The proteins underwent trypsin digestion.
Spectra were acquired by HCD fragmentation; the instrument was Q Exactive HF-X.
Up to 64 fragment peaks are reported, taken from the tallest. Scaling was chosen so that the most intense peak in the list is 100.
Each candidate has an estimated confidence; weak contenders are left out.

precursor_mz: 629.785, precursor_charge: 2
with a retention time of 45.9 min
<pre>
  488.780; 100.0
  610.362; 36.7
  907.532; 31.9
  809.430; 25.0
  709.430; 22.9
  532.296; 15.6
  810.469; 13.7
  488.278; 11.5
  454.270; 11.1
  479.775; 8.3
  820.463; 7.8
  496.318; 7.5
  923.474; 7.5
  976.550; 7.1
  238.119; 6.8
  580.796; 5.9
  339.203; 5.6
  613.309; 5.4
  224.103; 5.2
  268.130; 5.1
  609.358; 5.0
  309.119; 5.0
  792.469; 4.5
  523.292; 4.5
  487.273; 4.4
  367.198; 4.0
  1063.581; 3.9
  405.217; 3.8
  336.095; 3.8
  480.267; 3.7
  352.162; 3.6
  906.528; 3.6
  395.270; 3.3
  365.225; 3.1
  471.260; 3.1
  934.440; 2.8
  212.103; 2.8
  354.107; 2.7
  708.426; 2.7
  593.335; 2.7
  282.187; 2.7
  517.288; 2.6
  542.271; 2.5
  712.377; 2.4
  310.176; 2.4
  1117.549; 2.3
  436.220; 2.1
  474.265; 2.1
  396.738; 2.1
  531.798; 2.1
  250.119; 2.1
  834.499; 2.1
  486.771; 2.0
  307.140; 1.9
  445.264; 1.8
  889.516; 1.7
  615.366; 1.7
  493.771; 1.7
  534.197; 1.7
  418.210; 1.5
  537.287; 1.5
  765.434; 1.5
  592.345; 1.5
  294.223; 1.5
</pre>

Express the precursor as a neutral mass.
A neutral mass of 1257.555 Da follows from (m/z − 1.00728) × 2.

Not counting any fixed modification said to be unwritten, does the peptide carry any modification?
Yes. Reportable: phosphorylation on S2 and a heavy SILAC label on R11.

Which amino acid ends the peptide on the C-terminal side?
It is arginine (R).

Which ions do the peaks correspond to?
282.187 (y2), 542.271 (y4), 613.309 (y5), 712.377 (y6), 809.430 (y7), 405.217 (y7 2+), 923.474 (y8), 336.095 (b3), 238.119 (b3-H3PO4), 352.162 (b4-H3PO4), 580.796 (prec-H3PO4 2+)

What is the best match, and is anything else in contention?
AS(ph)PNPVAMETR(+6) (prob. 0.99)